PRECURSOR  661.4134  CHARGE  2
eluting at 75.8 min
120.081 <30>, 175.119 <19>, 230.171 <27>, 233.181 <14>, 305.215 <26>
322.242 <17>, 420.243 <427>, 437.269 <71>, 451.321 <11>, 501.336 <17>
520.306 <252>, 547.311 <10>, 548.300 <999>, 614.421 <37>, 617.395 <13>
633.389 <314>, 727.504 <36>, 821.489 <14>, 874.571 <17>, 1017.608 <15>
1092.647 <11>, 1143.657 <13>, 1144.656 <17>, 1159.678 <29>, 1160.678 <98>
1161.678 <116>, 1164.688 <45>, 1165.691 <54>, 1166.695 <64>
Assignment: [TMTpro]-PVLIFVSSR - strong
Calculated monoisotopic mass: 1320.8090 Da
Precursor mass error: +2.4 ppm
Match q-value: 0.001
Protein match: Activating signal cointegrator 1 complex subunit 3 (ASCC3, Q8N3C0)
Measured neutral mass: 1320.812 Da
Order not shown by the fragments: P1-V2, V6-S8
Matched peaks: 175.119 [y1], 821.489 [y7], 501.336 [b2], 614.421 [b3], 727.504 [b4], 874.571 [b5], 120.081 [imm F], 305.215 [cleaved tag]

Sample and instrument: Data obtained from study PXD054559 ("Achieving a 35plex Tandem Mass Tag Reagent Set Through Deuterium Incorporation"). Sample: Homo sapiens. Conditions of this sample: material: cells. Enzymatic digestion was performed using trypsin. Ions fragmented via HCD.